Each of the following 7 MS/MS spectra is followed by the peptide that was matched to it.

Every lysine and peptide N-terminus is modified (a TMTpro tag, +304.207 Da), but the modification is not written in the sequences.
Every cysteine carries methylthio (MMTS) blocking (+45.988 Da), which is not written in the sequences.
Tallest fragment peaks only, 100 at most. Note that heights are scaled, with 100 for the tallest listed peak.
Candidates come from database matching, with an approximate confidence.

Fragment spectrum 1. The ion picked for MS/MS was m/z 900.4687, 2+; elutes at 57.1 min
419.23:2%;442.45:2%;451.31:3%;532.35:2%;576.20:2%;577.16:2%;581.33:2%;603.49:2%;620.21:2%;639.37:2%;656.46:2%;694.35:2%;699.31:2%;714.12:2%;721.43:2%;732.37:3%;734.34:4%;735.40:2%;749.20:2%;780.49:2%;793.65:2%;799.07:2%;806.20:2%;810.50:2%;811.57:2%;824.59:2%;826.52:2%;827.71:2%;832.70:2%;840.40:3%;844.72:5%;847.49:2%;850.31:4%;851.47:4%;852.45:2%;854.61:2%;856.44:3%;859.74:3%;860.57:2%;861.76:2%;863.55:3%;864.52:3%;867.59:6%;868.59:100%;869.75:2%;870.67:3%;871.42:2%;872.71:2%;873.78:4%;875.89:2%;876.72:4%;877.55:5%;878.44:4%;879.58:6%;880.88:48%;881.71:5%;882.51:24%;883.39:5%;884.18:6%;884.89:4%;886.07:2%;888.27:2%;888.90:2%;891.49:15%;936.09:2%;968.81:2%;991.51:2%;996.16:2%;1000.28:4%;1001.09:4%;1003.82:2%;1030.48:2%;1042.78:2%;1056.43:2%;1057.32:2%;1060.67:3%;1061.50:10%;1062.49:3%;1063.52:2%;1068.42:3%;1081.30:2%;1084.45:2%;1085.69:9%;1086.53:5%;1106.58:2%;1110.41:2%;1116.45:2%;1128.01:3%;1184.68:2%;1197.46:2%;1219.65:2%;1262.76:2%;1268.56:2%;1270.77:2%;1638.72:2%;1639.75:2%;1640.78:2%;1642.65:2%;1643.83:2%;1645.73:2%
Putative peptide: NIAEM[Oxidation]QVLGGYER [90%]
Assigned peaks:
1068.42,y9+
732.37,b4+
879.58,b5+
851.47,a5+
891.49,parent-H2O++

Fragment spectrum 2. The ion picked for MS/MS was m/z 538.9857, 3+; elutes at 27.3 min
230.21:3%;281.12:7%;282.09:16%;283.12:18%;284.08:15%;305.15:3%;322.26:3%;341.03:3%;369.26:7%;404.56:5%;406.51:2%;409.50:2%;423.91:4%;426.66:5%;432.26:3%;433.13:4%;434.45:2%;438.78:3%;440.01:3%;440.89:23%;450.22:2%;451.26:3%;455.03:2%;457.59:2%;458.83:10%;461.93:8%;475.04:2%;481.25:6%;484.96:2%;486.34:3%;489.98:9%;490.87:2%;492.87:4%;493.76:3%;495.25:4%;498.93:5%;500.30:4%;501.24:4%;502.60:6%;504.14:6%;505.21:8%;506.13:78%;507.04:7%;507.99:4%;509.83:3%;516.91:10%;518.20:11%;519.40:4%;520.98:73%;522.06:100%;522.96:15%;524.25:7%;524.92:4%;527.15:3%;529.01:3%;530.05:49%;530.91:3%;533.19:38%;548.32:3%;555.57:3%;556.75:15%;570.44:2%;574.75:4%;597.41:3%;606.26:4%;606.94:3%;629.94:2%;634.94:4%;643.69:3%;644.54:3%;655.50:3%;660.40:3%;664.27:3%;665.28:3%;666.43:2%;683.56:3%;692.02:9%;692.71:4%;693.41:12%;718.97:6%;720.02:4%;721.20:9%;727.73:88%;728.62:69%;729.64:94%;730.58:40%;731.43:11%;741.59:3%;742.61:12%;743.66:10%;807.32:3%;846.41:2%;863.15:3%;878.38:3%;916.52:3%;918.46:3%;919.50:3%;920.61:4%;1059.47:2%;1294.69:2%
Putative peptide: KANSTTTAGR [90%]
Assigned peaks:
505.21,y5+
693.41,y7+
807.32,y8+
878.38,y9+
721.20,b9++
533.19,parent-H2O+++

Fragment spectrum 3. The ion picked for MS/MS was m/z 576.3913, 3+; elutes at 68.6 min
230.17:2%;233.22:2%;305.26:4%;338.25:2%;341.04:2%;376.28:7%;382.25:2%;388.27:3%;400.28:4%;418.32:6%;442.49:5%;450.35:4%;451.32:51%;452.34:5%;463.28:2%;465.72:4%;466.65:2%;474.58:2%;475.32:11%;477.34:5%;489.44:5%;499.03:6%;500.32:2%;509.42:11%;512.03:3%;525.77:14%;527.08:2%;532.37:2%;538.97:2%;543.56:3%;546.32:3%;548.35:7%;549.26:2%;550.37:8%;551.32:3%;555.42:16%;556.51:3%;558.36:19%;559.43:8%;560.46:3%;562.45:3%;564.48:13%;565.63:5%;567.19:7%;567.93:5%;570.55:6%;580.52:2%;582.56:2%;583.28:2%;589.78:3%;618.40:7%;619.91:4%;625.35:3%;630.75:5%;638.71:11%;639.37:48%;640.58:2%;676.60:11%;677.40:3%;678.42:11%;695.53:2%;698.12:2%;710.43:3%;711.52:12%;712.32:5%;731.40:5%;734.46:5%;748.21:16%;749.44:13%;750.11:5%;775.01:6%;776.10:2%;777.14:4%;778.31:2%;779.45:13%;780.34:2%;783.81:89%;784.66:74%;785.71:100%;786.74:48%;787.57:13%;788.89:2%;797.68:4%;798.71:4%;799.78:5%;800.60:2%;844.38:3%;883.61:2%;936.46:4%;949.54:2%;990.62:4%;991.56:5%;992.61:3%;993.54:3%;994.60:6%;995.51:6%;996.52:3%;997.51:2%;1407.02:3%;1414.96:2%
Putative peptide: ALELLKK [85%]
Assigned peaks:
451.32,y1+
883.61,y2+
555.42,y4++
619.91,y5++
676.60,y6++
376.28,b1+
489.44,b2+
618.40,b3+
731.40,b4+
639.37,b6++
452.34,y1+ 13C

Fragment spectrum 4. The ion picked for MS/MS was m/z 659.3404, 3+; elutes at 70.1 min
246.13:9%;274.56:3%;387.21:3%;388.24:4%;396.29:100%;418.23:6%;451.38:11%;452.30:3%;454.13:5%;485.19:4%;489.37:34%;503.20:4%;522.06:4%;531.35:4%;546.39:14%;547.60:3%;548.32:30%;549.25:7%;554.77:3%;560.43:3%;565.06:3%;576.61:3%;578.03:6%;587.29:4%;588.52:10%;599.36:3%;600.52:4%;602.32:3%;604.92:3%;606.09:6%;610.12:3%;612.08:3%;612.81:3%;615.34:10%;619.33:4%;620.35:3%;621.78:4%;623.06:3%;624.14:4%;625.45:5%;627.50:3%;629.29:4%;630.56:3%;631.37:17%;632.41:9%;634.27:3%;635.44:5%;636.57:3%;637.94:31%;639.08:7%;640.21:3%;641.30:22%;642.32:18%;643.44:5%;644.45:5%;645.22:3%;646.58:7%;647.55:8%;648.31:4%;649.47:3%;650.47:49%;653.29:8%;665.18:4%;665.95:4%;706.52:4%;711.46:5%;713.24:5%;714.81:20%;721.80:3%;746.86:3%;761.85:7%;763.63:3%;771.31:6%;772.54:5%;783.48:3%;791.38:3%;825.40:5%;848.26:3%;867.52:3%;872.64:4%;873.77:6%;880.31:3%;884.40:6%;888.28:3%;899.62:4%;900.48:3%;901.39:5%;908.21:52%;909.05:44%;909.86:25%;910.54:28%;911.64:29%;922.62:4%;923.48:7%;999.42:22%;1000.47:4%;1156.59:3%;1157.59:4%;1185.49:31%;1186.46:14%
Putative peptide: CWMIDADSRPK [99%]
Assigned peaks:
451.38,y1+
548.32,y2+
396.29,y4++
489.37,y6++
771.31,b3+
884.40,b4+
999.42,b5+
1185.49,b7+
714.81,b9++
653.29,parent-H2O+++
452.30,y1+ 13C
549.25,y2+ 13C
1000.47,b5+ 13C
1186.46,b7+ 13C

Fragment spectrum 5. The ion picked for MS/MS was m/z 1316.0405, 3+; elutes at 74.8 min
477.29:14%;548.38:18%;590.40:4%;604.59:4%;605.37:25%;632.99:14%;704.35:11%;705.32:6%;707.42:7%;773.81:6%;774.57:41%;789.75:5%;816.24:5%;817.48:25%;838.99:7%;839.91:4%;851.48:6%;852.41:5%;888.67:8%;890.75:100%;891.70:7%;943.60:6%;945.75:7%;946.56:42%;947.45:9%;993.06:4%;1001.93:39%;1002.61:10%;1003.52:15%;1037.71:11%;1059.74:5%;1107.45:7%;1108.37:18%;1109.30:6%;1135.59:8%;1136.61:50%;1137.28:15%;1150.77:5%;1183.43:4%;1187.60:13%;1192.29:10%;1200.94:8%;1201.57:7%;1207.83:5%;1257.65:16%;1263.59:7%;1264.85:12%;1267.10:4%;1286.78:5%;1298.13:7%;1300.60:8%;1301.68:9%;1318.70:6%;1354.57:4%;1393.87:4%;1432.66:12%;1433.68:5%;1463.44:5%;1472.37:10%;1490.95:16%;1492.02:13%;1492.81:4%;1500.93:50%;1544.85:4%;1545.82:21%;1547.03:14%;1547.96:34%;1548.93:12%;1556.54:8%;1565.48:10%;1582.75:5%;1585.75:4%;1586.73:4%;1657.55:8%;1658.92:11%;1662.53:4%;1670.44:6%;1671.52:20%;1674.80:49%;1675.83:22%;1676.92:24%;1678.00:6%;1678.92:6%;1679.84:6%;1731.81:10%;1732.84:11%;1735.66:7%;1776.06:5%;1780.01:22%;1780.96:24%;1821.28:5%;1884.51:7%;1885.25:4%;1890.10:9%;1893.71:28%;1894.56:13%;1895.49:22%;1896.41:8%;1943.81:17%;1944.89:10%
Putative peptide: GDINIEGPSMNIEGPDLNVEGPEGGLKGPK [99%]
Assigned peaks:
548.38,y2+
605.37,y3+
1037.71,y4+
1150.77,y5+
1207.83,y6+
604.59,y6++
1264.85,y7+
632.99,y7++
1393.87,y8+
1490.95,y9+
1547.96,y10+
774.57,y10++
1676.92,y11+
1776.06,y12+
888.67,y12++
1890.10,y13+
945.75,y13++
1001.93,y14++
1059.74,y15++
1108.37,y16++
1136.61,y17++
1257.65,y19++
1472.37,y23++
1500.93,y24++
1565.48,y25++
1678.92,y27++
1735.66,y28++
477.29,b2+
590.40,b3+
704.35,b4+
817.48,b5+
946.56,b6+
1003.52,b7+
1187.60,b9+
1318.70,b10+
1432.66,b11+
1545.82,b12+
1674.80,b13+
1731.81,b14+
1943.81,b16+
1135.59,b19++
1671.52,b27++
1658.92,y11-H2O+
1192.29,y18-H2O++
1300.60,b10-H2O+
1301.68,b10-NH3+
705.32,b4+ 13C
947.45,b6+ 13C
1433.68,b11+ 13C
1492.02,y9+ 13C
1548.93,y10+ 13C
1675.83,b13+ 13C
1678.00,y11+ 13C
1732.84,b14+ 13C
1944.89,b16+ 13C

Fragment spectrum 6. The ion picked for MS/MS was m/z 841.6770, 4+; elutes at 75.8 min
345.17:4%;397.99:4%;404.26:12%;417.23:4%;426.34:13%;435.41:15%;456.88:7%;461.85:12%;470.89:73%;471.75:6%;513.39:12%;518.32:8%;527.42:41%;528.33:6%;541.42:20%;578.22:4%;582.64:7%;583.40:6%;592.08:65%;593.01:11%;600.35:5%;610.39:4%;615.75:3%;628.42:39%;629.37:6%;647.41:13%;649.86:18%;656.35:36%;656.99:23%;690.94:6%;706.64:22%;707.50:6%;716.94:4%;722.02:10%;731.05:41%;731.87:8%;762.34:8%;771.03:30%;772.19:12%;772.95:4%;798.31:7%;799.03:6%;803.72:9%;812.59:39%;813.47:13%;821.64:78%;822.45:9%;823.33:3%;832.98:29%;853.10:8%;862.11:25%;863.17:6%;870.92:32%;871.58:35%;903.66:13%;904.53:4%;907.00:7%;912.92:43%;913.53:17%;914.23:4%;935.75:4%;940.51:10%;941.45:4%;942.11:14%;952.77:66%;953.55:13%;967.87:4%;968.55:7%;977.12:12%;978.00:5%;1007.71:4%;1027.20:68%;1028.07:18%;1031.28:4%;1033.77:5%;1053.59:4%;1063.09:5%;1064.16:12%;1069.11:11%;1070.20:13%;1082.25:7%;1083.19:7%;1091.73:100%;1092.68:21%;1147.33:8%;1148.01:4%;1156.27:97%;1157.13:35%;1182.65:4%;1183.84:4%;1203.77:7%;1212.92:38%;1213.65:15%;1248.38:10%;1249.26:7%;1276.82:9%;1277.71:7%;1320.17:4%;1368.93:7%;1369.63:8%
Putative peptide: VHSPSGALEECYVTEIDQDKYAVR [99%]
Assigned peaks:
345.17,y3+
649.86,y8++
706.64,y9++
821.64,y11++
870.92,y12++
952.77,y13++
1027.20,y14++
1091.73,y15++
1156.27,y16++
1248.38,y18++
1276.82,y19++
1320.17,y20++
1368.93,y21++
942.11,y22+++
404.26,b1+
541.42,b2+
628.42,b3+
435.41,b6++
1053.59,b8+
527.42,b8++
1182.65,b9+
592.08,b9++
656.35,b10++
731.05,b11++
977.12,b15++
1033.77,b16++
1064.16,b23+++
610.39,b3-H2O+
803.72,b12-H2O++
903.66,b14-H2O++
513.39,a2+
600.35,a3+
470.89,b7++ or y5++
771.03,y10++ or y16+++
812.59,b5+ or b12++
862.11,b13++ or y12-H2O++
912.92,b14++ or y21+++
940.51,b7+ or y5+
1212.92,y17++ or b19++
629.37,b3+ 13C

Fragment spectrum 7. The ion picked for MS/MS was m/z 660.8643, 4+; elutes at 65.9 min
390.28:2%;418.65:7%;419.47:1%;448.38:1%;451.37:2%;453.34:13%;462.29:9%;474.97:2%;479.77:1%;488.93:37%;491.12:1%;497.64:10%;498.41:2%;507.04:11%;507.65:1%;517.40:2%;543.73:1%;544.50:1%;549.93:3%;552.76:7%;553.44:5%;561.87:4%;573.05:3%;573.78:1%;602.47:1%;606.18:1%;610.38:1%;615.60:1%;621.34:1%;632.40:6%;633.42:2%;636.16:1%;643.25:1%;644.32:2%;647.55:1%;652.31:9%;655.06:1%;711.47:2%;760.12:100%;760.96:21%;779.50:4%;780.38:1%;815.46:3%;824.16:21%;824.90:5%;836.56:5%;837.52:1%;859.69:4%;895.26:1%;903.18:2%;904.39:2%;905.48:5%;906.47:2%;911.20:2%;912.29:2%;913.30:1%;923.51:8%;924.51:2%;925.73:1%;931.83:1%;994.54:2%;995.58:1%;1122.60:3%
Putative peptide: IVDFGSAQPYNPQALRPLGHR [99%]
Assigned peaks:
573.05,y10++
711.47,y12++
760.12,y13++
507.04,y13+++
824.16,y14++
859.69,y15++
517.40,b2+
632.40,b3+
779.50,b4+
836.56,b5+
923.51,b6+
462.29,b6++
1122.60,b8+
905.48,b6-H2O+
488.93,b7-H2O++
390.28,a1+
633.42,b3+ 13C
780.38,b4+ 13C
837.52,b5+ 13C
906.47,b6-H2O+ 13C
924.51,b6+ 13C

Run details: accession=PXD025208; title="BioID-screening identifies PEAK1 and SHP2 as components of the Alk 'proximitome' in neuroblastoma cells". Sample from Homo sapiens. The peptides come from proteins digested with trypsin. The measurements used Orbitrap Fusion Lumos as the mass spectrometer and CID for fragmentation. Fragment masses are of low resolution, good to about 0.5 m/z.